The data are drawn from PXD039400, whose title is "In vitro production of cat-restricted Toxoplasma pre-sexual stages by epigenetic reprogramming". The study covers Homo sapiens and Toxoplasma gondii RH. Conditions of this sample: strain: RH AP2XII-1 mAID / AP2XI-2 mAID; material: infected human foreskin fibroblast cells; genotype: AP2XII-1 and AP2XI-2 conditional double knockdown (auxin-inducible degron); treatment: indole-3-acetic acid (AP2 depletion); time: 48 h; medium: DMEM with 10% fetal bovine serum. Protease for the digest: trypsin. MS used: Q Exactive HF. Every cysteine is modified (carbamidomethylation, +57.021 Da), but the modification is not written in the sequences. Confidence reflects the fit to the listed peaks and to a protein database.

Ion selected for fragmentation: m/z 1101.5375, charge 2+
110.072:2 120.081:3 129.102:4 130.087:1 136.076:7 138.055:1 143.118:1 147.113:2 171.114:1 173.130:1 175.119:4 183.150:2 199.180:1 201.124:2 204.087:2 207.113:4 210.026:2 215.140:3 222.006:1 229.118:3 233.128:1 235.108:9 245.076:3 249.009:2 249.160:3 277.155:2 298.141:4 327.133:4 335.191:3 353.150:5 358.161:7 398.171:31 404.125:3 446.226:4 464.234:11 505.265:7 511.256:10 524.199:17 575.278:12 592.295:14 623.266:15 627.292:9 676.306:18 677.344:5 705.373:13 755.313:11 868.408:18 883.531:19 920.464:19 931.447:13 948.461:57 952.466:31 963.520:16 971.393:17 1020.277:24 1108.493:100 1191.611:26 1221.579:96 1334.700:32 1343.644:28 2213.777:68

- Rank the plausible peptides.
  AYYLLDEIICGGELQETSK (prob. 0.99)

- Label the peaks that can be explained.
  {"y1-H2O": 129.102, "y1-NH3": 130.087, "imm. Y": 136.076, "y1": 147.113, "int. LD-CO": 201.124, "a2": 207.113, "int. LD": 229.118, "b2": 235.108, "int. DE": 245.076, "int. YL-CO": 249.160, "int. YL": 277.155, "int. YY": 327.133, "y3": 335.191, "int. LDE": 358.161, "b3": 398.171, "int. CGGE": 404.125, "y4-H2O": 446.226, "y4": 464.234, "int. YLLD": 505.265, "b4": 511.256, "y5": 592.295, "y6": 705.373, "b7": 868.408, "y9": 948.461, "y10": 1108.493, "y11": 1221.579}